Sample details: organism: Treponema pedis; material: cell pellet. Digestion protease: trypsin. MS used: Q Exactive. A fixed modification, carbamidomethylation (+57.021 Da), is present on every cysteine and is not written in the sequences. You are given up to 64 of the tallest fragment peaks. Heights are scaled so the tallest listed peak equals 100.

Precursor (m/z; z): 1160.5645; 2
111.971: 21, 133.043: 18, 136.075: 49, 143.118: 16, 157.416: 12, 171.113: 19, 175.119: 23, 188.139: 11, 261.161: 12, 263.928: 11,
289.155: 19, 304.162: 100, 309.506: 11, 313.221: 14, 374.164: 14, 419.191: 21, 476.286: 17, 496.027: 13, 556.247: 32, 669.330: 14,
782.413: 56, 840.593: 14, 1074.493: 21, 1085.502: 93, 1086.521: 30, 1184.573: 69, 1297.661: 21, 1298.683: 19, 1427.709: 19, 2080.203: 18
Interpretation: GILGYCTEEIVSTDIIHDER
Certainty: confident
Alternative assignments: n/a
Precursor error: +4.0 ppm | Matched intensity: 66% | Bond coverage: 10 of 19 | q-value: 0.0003 | Measured neutral mass: 2319.114 Da | Stretches of unproven order: G1-I2, L3-E9, S12-D14
Fragment ions: 133.043 C(cam) immonium, 136.075 Y immonium, 143.118 a2, 171.113 b2, 175.119 y1, 304.162 y2, 419.191 y3, 556.247 y4, 669.330 y5, 782.413 y6, 1085.502 y9, 1184.573 y10, 1297.661 y11